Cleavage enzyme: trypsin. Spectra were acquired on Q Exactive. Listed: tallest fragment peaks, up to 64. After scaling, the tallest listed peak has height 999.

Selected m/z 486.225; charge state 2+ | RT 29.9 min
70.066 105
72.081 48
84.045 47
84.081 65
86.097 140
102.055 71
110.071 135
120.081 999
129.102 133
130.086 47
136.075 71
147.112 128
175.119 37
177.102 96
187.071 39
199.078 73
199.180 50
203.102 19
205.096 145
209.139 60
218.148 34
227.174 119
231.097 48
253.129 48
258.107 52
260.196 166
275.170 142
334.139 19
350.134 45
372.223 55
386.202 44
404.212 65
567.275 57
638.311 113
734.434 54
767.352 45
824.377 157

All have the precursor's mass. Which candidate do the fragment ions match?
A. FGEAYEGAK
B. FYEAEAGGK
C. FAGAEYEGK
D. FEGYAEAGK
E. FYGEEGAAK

A: FGEAYEGAK. Matched b and y ions per candidate: 10 for A, 2 for B, 2 for C, 6 for D and 3 for E.

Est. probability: 0.99
Peak annotations: {"Imm-E-H2O": 84.045, "Imm-K-NH3": 84.081, "Imm-E": 102.055, "Imm-F": 120.081, "y1-H2O": 129.102, "y1-NH3": 130.086, "Imm-Y": 136.075, "y1": 147.112, "a2": 177.102, "internal GE": 187.071, "b2": 205.096, "y2": 218.148, "internal GEA": 258.107, "y3": 275.170, "b3": 334.139, "internal YEG": 350.134, "y4-H2O": 386.202, "y4": 404.212, "y5": 567.275, "y6": 638.311, "y7": 767.352, "y8": 824.377}